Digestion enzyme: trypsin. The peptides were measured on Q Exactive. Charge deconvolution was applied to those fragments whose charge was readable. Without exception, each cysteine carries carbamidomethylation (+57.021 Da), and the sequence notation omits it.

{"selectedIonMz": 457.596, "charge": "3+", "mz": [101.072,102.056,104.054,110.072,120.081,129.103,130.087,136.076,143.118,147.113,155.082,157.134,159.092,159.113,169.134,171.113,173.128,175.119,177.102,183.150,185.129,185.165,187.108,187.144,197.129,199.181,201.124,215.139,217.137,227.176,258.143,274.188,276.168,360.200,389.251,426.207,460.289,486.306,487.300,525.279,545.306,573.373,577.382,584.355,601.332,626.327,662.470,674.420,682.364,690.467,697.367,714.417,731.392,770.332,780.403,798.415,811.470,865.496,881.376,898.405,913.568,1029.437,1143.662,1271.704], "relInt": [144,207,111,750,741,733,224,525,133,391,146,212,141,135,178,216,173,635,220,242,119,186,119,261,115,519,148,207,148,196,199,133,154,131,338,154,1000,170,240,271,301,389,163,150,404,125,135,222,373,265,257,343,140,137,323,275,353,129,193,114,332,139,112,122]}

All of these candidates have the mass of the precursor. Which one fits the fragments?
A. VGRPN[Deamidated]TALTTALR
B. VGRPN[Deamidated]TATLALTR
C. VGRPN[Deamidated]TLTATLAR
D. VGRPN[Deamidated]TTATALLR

B - VGRPN[Deamidated]TATLALTR. Match counts for b and y ions: 7 for A, 11 for B, 5 for C and 6 for D.

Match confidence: 0.95
Peak labels: 175.119 y1 | 276.168 y2 | 389.251 y3 | 460.289 y4 | 573.373 y5 | 674.420 y6 | 1271.704 y12 | 525.279 b5 | 626.327 b6 | 697.367 b7 | 798.415 b8 | 780.403 b8-18 | 129.103 a2 | 426.207 GRPN[Deamidated] internal